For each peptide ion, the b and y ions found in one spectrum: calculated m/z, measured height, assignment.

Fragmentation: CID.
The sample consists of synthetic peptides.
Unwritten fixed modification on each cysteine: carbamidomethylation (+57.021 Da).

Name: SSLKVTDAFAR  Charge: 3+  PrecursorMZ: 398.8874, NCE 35
123.582[1%] (y2++),175.071[24%] (b2),175.119[24%] (y1),
197.116[15%] (y3++),232.634[12%] (y4++),246.156[41%] (y2),
258.163[1%] (b5++),288.155[2%] (b3),290.148[9%] (y5++),
308.687[7%] (b6++),340.672[7%] (y6++),366.200[19%] (b7++),
390.206[4%] (y7++),393.224[53%] (y3),416.250[2%] (b4),
454.253[19%] (y8++),464.262[21%] (y4),475.253[4%] (b9++),
510.772[100%] (b10++),510.795[100%] (y9++),515.319[7%] (b5),
554.311[18%] (y10++),579.289[11%] (y5),616.366[7%] (b6),
680.336[2%] (y6),731.393[14%] (b7),779.405[2%] (y7),
802.430[11%] (b8),907.500[1%] (y8),949.499[1%] (b9),
1020.536[1%] (b10),1020.584[1%] (y9)

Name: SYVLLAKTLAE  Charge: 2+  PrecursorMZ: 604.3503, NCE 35
219.098[26%] (y2),251.103[17%] (b2),281.166[1%] (y5++),
316.684[1%] (y6++),332.182[4%] (y3),350.171[31%] (b3),
373.226[1%] (y7++),388.239[1%] (b7++),429.768[1%] (y8++),
433.229[9%] (y4),438.763[1%] (b8++),463.255[27%] (b4),
479.303[7%] (y9++),495.305[3%] (b9++),530.824[23%] (b10++),
561.324[50%] (y5),576.339[53%] (b5),632.361[100%] (y6),
647.376[34%] (b6),745.445[56%] (y7),775.471[10%] (b7),
858.529[48%] (y8),876.519[9%] (b8),957.598[19%] (y9),
989.603[75%] (b9),1060.640[58%] (b10),1120.661[1%] (y10)

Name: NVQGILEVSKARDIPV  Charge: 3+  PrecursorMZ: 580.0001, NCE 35
214.119[6%] (b2),215.139[5%] (y2),300.179[1%] (y5++),
328.223[2%] (y3),342.177[4%] (b3),399.199[1%] (b4),
399.745[1%] (y7++),443.250[1%] (y4),443.261[1%] (y8++),
492.795[2%] (y9++),512.283[2%] (b5),557.317[4%] (y10++),
599.351[2%] (y5),613.859[7%] (y11++),625.367[1%] (b6),
648.375[1%] (b12++),670.388[4%] (y6),670.401[4%] (y12++),
698.912[28%] (y13++),705.889[3%] (b13++),754.409[15%] (b7),
762.941[100%] (y14++),798.483[1%] (y7),810.957[3%] (b15++),
812.475[3%] (y15++),853.478[1%] (b8),885.515[1%] (y8),
940.510[1%] (b9),984.584[1%] (y9),1068.605[1%] (b10),
1113.626[1%] (y10),1226.710[1%] (y11),1295.743[1%] (b12),
1623.943[1%] (y15)

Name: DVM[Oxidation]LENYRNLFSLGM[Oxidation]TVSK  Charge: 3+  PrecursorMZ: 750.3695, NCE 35
215.103[1%] (b2),234.145[3%] (y2),291.152[1%] (y5++),
333.213[3%] (y3),362.138[4%] (b3),376.205[2%] (y7++),
419.721[3%] (y8++),434.261[7%] (y4),475.222[4%] (b4),
493.255[8%] (y9++),519.240[3%] (b8++),549.797[2%] (y10++),
576.261[12%] (b9++),581.296[13%] (y5),604.265[8%] (b5),
606.818[4%] (y11++),632.803[47%] (b10++),638.318[100%] (y6),
706.337[83%] (b11++),718.308[30%] (b6),766.401[6%] (y13++),
806.395[40%] (b13++),823.422[11%] (y14++),834.906[10%] (b14++),
838.434[66%] (y8),881.371[8%] (b7),887.943[17%] (y15++),
908.424[15%] (b15++),944.485[32%] (y16++),958.948[13%] (b16++),
985.502[35%] (y9),1018.003[40%] (y17++),1037.472[8%] (b8),
1051.998[29%] (b18++),1067.537[6%] (y18++),1098.586[2%] (y10),
1151.515[5%] (b9),1212.629[2%] (y11),1264.599[9%] (b10),
1368.730[1%] (y12),1411.667[5%] (b11),1611.784[1%] (b13),
1668.805[1%] (b14)

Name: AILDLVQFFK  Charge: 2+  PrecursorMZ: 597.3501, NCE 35
185.128[15%] (b2),294.181[12%] (y2),298.213[12%] (b3),
334.692[1%] (y5++),391.234[1%] (y6++),413.239[18%] (b4),
441.250[42%] (y3),505.289[61%] (y8++),526.324[31%] (b5),
561.832[4%] (y9++),569.308[53%] (y4),625.392[36%] (b6),
668.377[54%] (y5),753.451[24%] (b7),781.461[23%] (y6),
896.488[58%] (y7),900.519[14%] (b8),1009.572[100%] (y8),
1047.587[27%] (b9),1122.656[1%] (y9)

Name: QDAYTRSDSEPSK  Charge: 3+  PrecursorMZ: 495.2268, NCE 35
147.113[2%] (y1),166.102[1%] (y3++),230.624[1%] (y4++),
234.145[3%] (y2),244.093[3%] (b2),274.140[1%] (y5++),
315.130[2%] (b3),331.198[40%] (y3),331.653[40%] (y6++),
368.175[1%] (b6++),375.169[1%] (y7++),411.691[3%] (b7++),
460.240[44%] (y4),469.204[2%] (b8++),478.193[8%] (b4),
503.744[100%] (y9++),512.720[1%] (b9++),547.272[23%] (y5),
577.241[6%] (b10++),579.241[1%] (b5),585.275[25%] (y10++),
620.794[33%] (y11++),625.768[2%] (b11++),662.299[4%] (y6),
669.284[9%] (b12++),678.307[9%] (y12++),749.331[7%] (y7),
822.374[1%] (b7),905.432[1%] (y8),937.401[1%] (b8),
1006.480[1%] (y9),1024.433[1%] (b9),1153.476[1%] (b10),
1250.528[1%] (b11)

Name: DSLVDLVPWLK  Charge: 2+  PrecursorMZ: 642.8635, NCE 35
203.066[1%] (b2),260.197[2%] (y2),316.150[13%] (b3),
378.244[1%] (y6++),415.219[17%] (b4),435.758[1%] (y7++),
446.276[4%] (y3),485.292[1%] (y8++),530.246[6%] (b5),
543.329[100%] (y4),585.350[1%] (y10++),642.397[1%] (y5),
643.330[1%] (b6),742.398[64%] (b7),755.481[10%] (y6),
839.451[1%] (b8),870.508[54%] (y7),969.577[20%] (y8),
1025.530[1%] (b9),1082.661[1%] (y9),1138.614[6%] (b10),
1169.693[1%] (y10)

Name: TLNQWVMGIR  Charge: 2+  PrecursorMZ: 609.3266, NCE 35
175.119[5%] (y1),215.139[10%] (b2),288.170[4%] (y5++),
288.203[4%] (y2),329.182[5%] (b3),345.224[27%] (y3),
381.210[1%] (y6++),445.239[1%] (y7++),457.241[10%] (b4),
476.265[38%] (y4),502.261[100%] (y8++),558.803[3%] (y9++),
575.333[35%] (y5),643.320[12%] (b5),742.388[13%] (b6),
761.413[43%] (y6),873.429[11%] (b7),889.471[17%] (y7),
930.450[3%] (b8),1003.514[52%] (y8),1043.534[17%] (b9),
1116.598[1%] (y9)

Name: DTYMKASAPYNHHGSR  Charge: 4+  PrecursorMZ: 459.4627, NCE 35
152.749[1%] (y4+++),160.090[1%] (y3++),175.119[4%] (y1),
198.435[1%] (y5+++),217.082[8%] (b2),228.619[2%] (y4++),
262.151[1%] (y2),290.804[1%] (y7+++),297.149[1%] (y5++),
319.172[2%] (y3),320.144[1%] (b5++),323.155[42%] (y8+++),
346.834[4%] (y9+++),354.170[3%] (y6++),355.663[1%] (b6++),
375.844[3%] (y10+++),380.145[4%] (b3),399.179[3%] (b7++),
399.523[3%] (y11+++),434.697[9%] (b8++),435.702[10%] (y7++),
442.222[13%] (y12+++),456.231[1%] (y4),460.540[1%] (b12+++),
483.223[2%] (b9++),484.228[41%] (y8++),485.902[17%] (y13+++),
506.226[2%] (b13+++),511.186[8%] (b4),519.747[8%] (y9++),
525.233[4%] (b14+++),540.256[100%] (y14+++),554.244[2%] (b15+++),
564.755[6%] (b10++),573.939[14%] (y15+++),593.290[3%] (y5),
598.781[2%] (y11++),621.777[2%] (b11++),639.281[1%] (b5),
662.829[1%] (y12++),690.306[1%] (b12++),707.333[1%] (y6),
710.318[1%] (b6),728.349[1%] (y13++),758.836[1%] (b13++),
787.346[1%] (b14++),797.350[1%] (b7),809.881[1%] (y14++),
830.862[1%] (b15++),860.405[1%] (y15++),868.387[3%] (b8),
870.397[1%] (y7),967.449[1%] (y8),1038.486[1%] (y9)

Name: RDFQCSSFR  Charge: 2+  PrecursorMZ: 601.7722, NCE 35
175.119[12%] (y1),272.135[40%] (b2),274.135[3%] (b4++),
322.187[10%] (y2),354.150[2%] (b5++),409.219[6%] (y3),
419.204[9%] (b3),441.182[1%] (b7++),466.208[2%] (y7++),
496.251[12%] (y4),514.716[4%] (b8++),547.262[44%] (b4),
656.282[16%] (y5),707.293[25%] (b5),784.341[17%] (y6),
794.325[24%] (b6),881.357[57%] (b7),931.409[100%] (y7),
1028.425[65%] (b8),1046.436[55%] (y8)